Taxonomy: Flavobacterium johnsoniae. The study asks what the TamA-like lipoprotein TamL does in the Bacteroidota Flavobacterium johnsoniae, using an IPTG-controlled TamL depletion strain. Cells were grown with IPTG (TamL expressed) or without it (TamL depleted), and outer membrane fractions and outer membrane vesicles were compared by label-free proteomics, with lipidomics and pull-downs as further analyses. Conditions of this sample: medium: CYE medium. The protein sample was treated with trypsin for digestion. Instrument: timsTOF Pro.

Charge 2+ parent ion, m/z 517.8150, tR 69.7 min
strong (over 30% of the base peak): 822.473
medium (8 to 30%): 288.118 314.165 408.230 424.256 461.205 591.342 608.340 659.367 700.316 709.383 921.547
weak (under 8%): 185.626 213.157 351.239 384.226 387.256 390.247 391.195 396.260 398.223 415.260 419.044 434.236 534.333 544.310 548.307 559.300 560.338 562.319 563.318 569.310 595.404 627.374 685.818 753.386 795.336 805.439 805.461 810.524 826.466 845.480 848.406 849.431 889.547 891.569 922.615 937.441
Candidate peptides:
  IVITSLFNK, confident
Modifications: none; Molecular formula: C49H83N11O13; Precursor error: -1.7 ppm; Intensity explained: 45%; Neutral mass: 1033.615 Da; Order not shown by the fragments: S5-L6, F7-K9
Identified fragments:
213.157	b2
391.195	y3-NH3
408.230	y3
608.340	y5
709.383	y6
805.439	y7-NH3
822.473	y7
921.547	y8